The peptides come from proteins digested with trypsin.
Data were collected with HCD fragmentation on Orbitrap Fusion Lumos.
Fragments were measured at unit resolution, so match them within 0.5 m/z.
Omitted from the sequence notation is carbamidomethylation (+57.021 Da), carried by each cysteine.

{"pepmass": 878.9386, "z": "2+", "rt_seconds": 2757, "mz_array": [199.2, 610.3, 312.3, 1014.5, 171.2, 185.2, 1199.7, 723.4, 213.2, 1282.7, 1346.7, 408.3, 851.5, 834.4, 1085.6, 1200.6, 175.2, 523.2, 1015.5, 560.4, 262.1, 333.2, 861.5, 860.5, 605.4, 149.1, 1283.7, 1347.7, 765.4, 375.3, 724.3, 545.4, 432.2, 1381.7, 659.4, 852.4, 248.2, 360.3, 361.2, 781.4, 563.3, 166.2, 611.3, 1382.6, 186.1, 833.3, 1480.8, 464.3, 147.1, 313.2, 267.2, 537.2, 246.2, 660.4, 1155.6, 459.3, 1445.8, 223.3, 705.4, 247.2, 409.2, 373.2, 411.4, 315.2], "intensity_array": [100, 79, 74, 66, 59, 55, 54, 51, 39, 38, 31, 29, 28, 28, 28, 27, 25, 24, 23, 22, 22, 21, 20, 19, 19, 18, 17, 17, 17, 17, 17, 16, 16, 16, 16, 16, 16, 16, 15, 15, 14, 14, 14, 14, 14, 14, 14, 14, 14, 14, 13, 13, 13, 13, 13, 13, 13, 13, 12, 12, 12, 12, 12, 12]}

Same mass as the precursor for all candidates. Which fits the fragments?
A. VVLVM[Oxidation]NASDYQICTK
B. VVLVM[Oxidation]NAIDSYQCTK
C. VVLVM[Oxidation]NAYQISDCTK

C
Matched b and y ion counts: 13 for A, 12 for B and 15 for C.

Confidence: secure
Annotation: y1+ at 147.1 | a2+ at 171.2 | b2+ at 199.2 | y2+ at 248.2 | b3+ at 312.3 | y3+ at 408.3 | b4+ at 411.4 | y4+ at 523.2 | y5+ at 610.3 | y5+ iso1 at 611.3 | y6-H2O+ at 705.4 | y6+ at 723.4 | y6+ iso1 at 724.3 | y7-NH3+ at 834.4 | y7+ at 851.5 | y7+ iso1 at 852.4 | y8+ at 1014.5 | y8+ iso1 at 1015.5 | y9+ at 1085.6 | y10+ at 1199.7 | y10+ iso1 at 1200.6 | y11+ at 1346.7 | y11+ iso1 at 1347.7 | y12+ at 1445.8